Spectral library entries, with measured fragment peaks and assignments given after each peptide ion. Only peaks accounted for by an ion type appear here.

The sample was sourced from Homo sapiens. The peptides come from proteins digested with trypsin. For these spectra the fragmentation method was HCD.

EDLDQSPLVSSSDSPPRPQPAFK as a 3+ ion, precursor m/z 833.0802
(183.148 6%) "PL-28 internal" | (211.143 18%) "PL internal" | (227.066 15%) "b(2)-18" | (229.117 7%) "DL internal" | (244.093 7%) "DQ internal" | (245.076 24%) "b(2)" |
(298.176 6%) "SPL internal" | (340.148 10%) "b(3)-18" | (455.174 8%) "b(4)-18" | (462.270 9%) "y(4)" | (562.813 8%) "y(10)^2+" | (670.267 8%) "b(6)-18" |
(687.378 6%) "y(6)" | (750.875 38%) "y(14)^2+" | (800.409 8%) "y(15)^2+" | (800.908 10%) "y(15)^2+ iso1" | (905.474 75%) "y(17)^2+" | (905.977 100%) "y(17)^2+ iso1" |
(948.990 45%) "y(18)^2+" | (1004.505 17%) "y(19)-17^2+" | (1037.593 8%) "y(9)" | (1070.524 17%) "y(20)^2+" | (1326.668 6%) "y(12)" | (1413.706 8%) "y(13)" |
(1500.738 18%) "y(14)"
Certainty: high

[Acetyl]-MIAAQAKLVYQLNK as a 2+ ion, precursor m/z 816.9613
(129.102 26%) "y(1)-18" | (130.086 5%) "y(1)-17" | (136.076 17%) "immonium Y" | (147.113 8%) "y(1)" | (185.128 6%) "IA internal" | (244.127 5%) "y(2)-17" |
(261.155 35%) "y(2)" | (287.142 100%) "b(2)" | (292.129 17%) "YQ internal" | (358.179 92%) "b(3)" | (374.239 10%) "y(3)" | (429.216 37%) "b(4)" |
(484.285 5%) "y(4)-18" | (502.299 7%) "y(4)" | (557.279 8%) "b(5)" | (628.312 19%) "b(6)" | (665.364 23%) "y(5)" | (764.424 16%) "y(6)" |
(869.492 8%) "b(8)" | (877.517 23%) "y(7)" | (968.552 9%) "b(9)" | (1005.600 22%) "y(8)" | (1076.644 25%) "y(9)" | (1204.699 7%) "y(10)" |
(1346.772 17%) "y(12)"
Certainty: high

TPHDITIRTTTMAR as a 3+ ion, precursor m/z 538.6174
(110.071 23%) "immonium H" | (171.112 6%) "a(2)" | (175.119 7%) "y(1)" | (199.108 4%) "b(2)" | (318.155 4%) "b(3)-18" | (472.585 93%) "y(12)^3+" |
(472.919 100%) "y(12)^3+ iso1" | (504.936 16%) "y(13)^3+" | (505.270 20%) "y(13)^3+ iso1" | (525.789 5%) "y(9)^2+" | (532.615 11%) "precursor-18^3+" | (532.949 17%) "precursor-17^3+" |
(582.331 26%) "y(10)^2+" | (639.844 53%) "y(11)^2+" | (680.340 5%) "y(6)" | (699.858 3%) "y(12)-17^2+" | (708.373 36%) "y(12)^2+" | (756.901 4%) "y(13)^2+" |
(757.404 5%) "y(13)^2+ iso1"
Certainty: high

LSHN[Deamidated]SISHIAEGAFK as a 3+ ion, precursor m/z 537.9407
(110.071 87%) "immonium H" | (120.081 36%) "immonium F" | (129.102 32%) "y(1)-18" | (130.086 26%) "y(1)-17" | (147.113 35%) "y(1)" | (173.128 16%) "a(2)" |
(225.098 29%) "SH internal" | (253.092 13%) "HN[Deamidated] internal" | (258.108 13%) "AEG internal" | (294.181 33%) "y(2)" | (320.171 13%) "b(3)-18" | (338.181 16%) "b(3)" |
(422.240 23%) "y(4)" | (425.213 29%) "SISH internal" | (430.203 18%) "b(8)-18^2+" | (436.734 18%) "y(8)^2+" | (439.210 39%) "b(8)^2+" | (471.236 57%) "y(13)^3+" |
(480.250 13%) "y(9)^2+" | (495.749 13%) "b(9)^2+" | (500.248 37%) "y(14)^3+" | (522.228 14%) "b(5)-18" | (540.240 21%) "b(5)" | (551.282 18%) "y(5)" |
(580.307 24%) "y(11)^2+" | (622.318 100%) "y(6)" | (624.307 25%) "b(12)^2+" | (637.821 41%) "y(12)^2+" | (706.352 16%) "y(13)^2+" | (722.344 20%) "b(7)-18" |
(735.402 56%) "y(7)" | (740.356 14%) "b(7)" | (872.458 12%) "y(8)" | (877.413 13%) "b(8)" | (959.490 13%) "y(9)"
Certainty: high